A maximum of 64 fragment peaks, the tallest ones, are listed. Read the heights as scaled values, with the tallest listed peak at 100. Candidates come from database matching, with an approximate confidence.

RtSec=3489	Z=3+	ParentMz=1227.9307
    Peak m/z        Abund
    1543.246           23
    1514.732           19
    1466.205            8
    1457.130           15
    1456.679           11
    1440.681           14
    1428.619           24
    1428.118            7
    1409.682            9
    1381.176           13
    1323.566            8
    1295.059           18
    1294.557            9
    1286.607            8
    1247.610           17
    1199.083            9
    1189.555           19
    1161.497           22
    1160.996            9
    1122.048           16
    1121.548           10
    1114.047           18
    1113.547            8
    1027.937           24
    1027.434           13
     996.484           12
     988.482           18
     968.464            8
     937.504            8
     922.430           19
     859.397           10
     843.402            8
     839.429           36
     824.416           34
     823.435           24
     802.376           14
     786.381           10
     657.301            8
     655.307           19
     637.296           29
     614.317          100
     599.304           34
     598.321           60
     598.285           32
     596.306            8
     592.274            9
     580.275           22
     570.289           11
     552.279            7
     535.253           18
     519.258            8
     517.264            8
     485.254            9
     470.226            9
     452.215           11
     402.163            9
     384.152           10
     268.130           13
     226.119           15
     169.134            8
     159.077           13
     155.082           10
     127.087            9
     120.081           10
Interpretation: TGDAGPVGPP(+15.99)GPP(+15.99)GPPGPPGPPSGGFDFSFLPQPP(+15.99)QEK
Confidence in the match: 0.40
Other candidates: something else (prob. 0.60)
Precursor neutral mass: 3680.770 Da
Peak assignments:
m/z 517.264: y4
m/z 614.317: y5
m/z 839.429: y7
m/z 1121.548: y21++
m/z 159.077: b2
m/z 402.163: b5
m/z 598.285: b7
m/z 655.307: b8
m/z 922.430: b11
m/z 1189.555: b14
m/z 1286.607: b15
m/z 1440.681: b17
m/z 596.306: y5-H2O
m/z 384.152: b5-H2O
m/z 580.275: b7-H2O
m/z 637.296: b8-H2O
m/z 570.289: a7
m/z 226.119: int AGP
m/z 268.130: int GPP(+15.99)
m/z 519.258: int PP(+15.99)GPPG
m/z 535.253: int PP(+15.99)GPP(+15.99)G
m/z 120.081: imm. F
m/z 1122.048: y21++ isotope

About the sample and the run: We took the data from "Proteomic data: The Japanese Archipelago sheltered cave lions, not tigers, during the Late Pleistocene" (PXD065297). Recorded for this sample: organism: Panthera leo; material: bone; setting: modern museum specimen; extract: ammonium bicarbonate extraction, trypsin digestion. enzyme=trypsin. The instrument in this experiment was Orbitrap Exploris 480; ions were fragmented by HCD.